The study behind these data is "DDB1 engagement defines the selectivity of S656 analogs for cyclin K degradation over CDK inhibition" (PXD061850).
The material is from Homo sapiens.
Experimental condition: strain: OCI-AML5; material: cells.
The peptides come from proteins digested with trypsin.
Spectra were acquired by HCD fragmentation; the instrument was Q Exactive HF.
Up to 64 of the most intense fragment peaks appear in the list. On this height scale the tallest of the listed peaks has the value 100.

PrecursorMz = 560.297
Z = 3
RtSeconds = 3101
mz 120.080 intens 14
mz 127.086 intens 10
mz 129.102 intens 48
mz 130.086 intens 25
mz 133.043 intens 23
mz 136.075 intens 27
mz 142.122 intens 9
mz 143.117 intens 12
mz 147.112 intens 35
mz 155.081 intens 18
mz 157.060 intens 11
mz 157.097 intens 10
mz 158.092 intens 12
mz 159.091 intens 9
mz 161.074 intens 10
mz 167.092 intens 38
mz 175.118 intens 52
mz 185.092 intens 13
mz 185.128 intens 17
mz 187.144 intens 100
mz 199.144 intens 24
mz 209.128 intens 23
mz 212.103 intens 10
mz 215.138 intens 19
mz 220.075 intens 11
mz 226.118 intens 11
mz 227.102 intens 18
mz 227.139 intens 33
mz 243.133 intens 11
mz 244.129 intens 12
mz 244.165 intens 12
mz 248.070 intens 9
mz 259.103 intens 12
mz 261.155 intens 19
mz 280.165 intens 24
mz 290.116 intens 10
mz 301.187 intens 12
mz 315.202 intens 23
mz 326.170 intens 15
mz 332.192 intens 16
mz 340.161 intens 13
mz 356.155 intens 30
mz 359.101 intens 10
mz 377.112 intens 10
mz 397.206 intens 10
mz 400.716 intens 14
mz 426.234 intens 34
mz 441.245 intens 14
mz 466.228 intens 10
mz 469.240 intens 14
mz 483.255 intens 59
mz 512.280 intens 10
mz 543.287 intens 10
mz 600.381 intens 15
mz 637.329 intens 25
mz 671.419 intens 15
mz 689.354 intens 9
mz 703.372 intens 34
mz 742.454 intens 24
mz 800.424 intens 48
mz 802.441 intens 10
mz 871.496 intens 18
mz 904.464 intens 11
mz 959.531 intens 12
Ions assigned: 129.102 -> y1-H2O; 130.086 -> y1-NH3; 147.112 -> y1; 199.144 -> a2; 209.128 -> b2-H2O; 212.103 -> internal-GPG; 227.139 -> b2; 244.129 -> y2-NH3; 259.103 -> internal-SGN; 261.155 -> y2; 280.165 -> y5^2; 332.192 -> y3; 340.161 -> internal-QGPG; 356.155 -> internal-PSGN; 397.206 -> internal-PGLE; 400.716 -> y8^2; 426.234 -> b4; 466.228 -> b5-NH3; 469.240 -> internal-PSGNI; 483.255 -> b5; 637.329 -> b7; 703.372 -> y7; 800.424 -> y8
Call: [+26.0157]-VTAQGPGLEPSGNIANK
Confidence: 0.90
Alternative assignments: none in contention
Calculated mass: 1677.8686 Da; Bonds covered: 10 of 16; Source protein: Filamin-A (FLNA, P21333); Position in protein: 384-400; Organism: Homo sapiens; Order not fixed by the main ion series: V1-T2, A3-Q4, P6-G7, L8-E9, S11-G12, N13-I14